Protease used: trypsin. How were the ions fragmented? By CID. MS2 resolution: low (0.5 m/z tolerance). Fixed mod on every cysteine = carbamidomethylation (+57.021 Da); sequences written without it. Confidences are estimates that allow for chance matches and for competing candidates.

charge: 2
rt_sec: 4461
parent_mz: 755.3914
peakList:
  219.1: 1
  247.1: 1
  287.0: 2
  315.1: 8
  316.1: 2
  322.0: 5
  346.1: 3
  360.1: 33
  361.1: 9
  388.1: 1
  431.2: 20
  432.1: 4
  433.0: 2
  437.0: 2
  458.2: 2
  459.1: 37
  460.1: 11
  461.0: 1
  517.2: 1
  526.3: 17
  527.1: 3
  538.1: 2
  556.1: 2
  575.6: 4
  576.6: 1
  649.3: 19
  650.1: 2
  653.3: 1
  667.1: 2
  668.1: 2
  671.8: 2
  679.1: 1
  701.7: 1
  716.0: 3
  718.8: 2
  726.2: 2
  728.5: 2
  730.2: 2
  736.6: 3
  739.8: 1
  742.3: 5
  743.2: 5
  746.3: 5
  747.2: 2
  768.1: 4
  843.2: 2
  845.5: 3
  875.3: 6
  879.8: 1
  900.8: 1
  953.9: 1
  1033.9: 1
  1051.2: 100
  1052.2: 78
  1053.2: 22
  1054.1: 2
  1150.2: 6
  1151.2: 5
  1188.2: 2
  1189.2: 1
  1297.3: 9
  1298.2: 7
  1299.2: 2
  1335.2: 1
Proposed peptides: {"VIFVPWTETDFR": "99%"}
Modified residues: none; Molecular formula: C73H104N16O19; Monoisotopic mass: 1508.7664 Da; Explained intensity: 77%
Labelled peaks:
322.0 y2
360.1 b3
361.1 b3 isotope
431.2 a4
437.0 y3
459.1 b4
460.1 b4 isotope
526.3 y8 2+
575.6 y9 2+
649.3 y10 2+
667.1 y5
742.3 b6
746.3 prec-H2O 2+
768.1 y6
1051.2 y8
1052.2 y8 isotope
1150.2 y9
1151.2 y9 isotope
1297.3 y10
1298.2 y10 isotope